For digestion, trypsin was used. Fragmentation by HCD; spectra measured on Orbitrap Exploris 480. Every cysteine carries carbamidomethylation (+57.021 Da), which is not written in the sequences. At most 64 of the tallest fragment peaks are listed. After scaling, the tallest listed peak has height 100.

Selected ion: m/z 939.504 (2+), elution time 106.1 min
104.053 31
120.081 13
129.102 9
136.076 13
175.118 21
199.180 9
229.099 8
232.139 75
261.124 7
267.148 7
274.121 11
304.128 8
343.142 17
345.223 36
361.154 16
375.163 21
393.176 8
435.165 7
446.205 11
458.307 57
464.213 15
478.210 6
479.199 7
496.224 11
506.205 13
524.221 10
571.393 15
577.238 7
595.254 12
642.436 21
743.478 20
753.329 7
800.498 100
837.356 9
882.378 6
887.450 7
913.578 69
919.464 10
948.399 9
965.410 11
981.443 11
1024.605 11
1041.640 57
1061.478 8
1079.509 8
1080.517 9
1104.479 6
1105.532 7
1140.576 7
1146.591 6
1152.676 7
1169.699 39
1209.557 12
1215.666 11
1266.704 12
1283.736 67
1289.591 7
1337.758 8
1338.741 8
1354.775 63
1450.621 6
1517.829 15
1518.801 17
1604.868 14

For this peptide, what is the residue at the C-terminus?
R = arginine.

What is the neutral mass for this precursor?
1876.993 Da, where the mass equals 2 times (m/z − 1.00728).

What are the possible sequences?
AAMSYANQQLGTAILLGR (very strong, 99%)

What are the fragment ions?
104.05 -> immonium M, 136.08 -> immonium Y, 175.12 -> y1, 232.14 -> y2, 274.12 -> b3, 343.14 -> b4-H2O, 345.22 -> y3, 361.15 -> b4, 458.31 -> y4, 496.22 -> a5, 506.21 -> b5-H2O, 524.22 -> b5, 571.39 -> y5, 577.24 -> b6-H2O, 595.25 -> b6, 642.44 -> y6, 743.48 -> y7, 800.50 -> y8, 837.36 -> b8, 913.58 -> y9, 948.40 -> b9-NH3, 965.41 -> b9, 1024.61 -> y10-NH3, 1041.64 -> y10, 1061.48 -> b10-NH3, 1152.68 -> y11-NH3, 1169.70 -> y11, 1266.70 -> y12-NH3, 1283.74 -> y12, 1289.59 -> b13-H2O, 1337.76 -> y13-NH3, 1354.78 -> y13, 1517.83 -> y14, 1604.87 -> y15

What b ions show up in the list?
b3, b4, b5, b6, b8 and b9.

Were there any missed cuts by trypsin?
There are none.